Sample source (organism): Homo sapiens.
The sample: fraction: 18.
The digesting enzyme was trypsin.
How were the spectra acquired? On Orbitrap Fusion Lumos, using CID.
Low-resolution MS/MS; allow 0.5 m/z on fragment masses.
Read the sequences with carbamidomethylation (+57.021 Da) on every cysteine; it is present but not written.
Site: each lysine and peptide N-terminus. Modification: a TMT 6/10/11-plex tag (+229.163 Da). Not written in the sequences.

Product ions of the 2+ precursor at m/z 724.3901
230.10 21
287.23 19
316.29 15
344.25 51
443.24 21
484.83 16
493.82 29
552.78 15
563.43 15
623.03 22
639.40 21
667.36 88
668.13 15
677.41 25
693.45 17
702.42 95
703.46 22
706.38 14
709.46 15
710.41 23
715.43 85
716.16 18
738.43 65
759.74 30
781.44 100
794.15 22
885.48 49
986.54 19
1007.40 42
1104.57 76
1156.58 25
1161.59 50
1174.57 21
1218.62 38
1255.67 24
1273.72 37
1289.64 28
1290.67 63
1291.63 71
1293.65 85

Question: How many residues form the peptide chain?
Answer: 12 amino acid residues.

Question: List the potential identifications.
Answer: GGPPEAFTTSVR (99%)

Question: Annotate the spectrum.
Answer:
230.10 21 unknown
287.23 19 b1
316.29 15 a2
344.25 51 b2
443.24 21 unknown
484.83 16 unknown
493.82 29 unknown
552.78 15 y10++
563.43 15 y5
623.03 22 unknown
639.40 21 a5
667.36 88 b5
668.13 15 unknown
677.41 25 unknown
693.45 17 y6-NH3
702.42 95 unknown
703.46 22 unknown
706.38 14 unknown
709.46 15 unknown
710.41 23 y6
715.43 85 p-H2O++
716.16 18 p-NH3++
738.43 65 b6
759.74 30 unknown
781.44 100 y7
794.15 22 unknown
885.48 49 b7
986.54 19 b8
1007.40 42 y9
1104.57 76 y10
1156.58 25 b10-H2O
1161.59 50 y11
1174.57 21 b10
1218.62 38 unknown
1255.67 24 b11-H2O
1273.72 37 b11
1289.64 28 unknown
1290.67 63 unknown
1291.63 71 unknown
1293.65 85 unknown

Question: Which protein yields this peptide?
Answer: Telomerase reverse transcriptase (TERT, O14746), residues 109 to 120.

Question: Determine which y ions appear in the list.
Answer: y5, y6, y7, y9, y10 and y11.